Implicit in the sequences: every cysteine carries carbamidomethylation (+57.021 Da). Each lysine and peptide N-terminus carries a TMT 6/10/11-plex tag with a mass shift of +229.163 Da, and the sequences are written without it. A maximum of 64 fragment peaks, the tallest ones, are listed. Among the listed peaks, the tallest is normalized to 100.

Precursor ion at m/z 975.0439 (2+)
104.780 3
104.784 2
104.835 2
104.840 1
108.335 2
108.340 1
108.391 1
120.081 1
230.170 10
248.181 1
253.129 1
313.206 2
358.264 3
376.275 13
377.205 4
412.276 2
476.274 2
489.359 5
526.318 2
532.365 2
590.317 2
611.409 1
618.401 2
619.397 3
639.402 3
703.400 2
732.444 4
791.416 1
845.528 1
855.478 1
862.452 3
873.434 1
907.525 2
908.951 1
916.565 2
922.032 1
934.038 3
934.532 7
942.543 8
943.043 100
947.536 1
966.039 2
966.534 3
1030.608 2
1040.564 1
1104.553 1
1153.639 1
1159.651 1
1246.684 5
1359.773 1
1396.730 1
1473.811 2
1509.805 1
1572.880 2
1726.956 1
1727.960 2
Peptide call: M[+15.9949]VNISENAINELK
Match probability: 99%
Not ruled out: none found
Formula: C78[13C]8H147N19[15N]2O27S | Calculated mass: 1948.0705 Da | Error: +1.4 ppm | Matched intensity: 76%
Matched peaks:
cleaved tag: 230.17
y1-18: 358.26
y1: 376.28
b1: 377.21
b2-64: 412.28
b2: 476.27
y2: 489.36
b3-64: 526.32
b3: 590.32
y3: 618.40
b4-64: 639.40
b4: 703.40
y4: 732.44
y5: 845.53
b6-64: 855.48
y6: 916.57
precursor-64^2: 943.04
precursor-18^2: 966.04
precursor-17^2: 966.53
y7: 1030.61
b8: 1104.55
b9-64: 1153.64
y8: 1159.65
y9: 1246.68
y10: 1359.77
b11-64: 1396.73
y11: 1473.81
b12-64: 1509.81
y12: 1572.88

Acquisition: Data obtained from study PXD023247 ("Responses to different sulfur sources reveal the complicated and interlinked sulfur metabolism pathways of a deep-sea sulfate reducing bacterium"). The sample material stems from Oceanidesulfovibrio marinus. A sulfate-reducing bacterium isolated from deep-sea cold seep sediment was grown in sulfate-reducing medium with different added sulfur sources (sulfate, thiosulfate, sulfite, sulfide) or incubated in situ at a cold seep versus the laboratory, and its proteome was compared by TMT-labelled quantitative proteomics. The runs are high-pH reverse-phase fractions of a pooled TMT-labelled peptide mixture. Experimental condition: run type: fraction series; strain: CS1; material: cells. The proteins were cleaved with trypsin. Instrument and fragmentation method: Q Exactive Plus, HCD.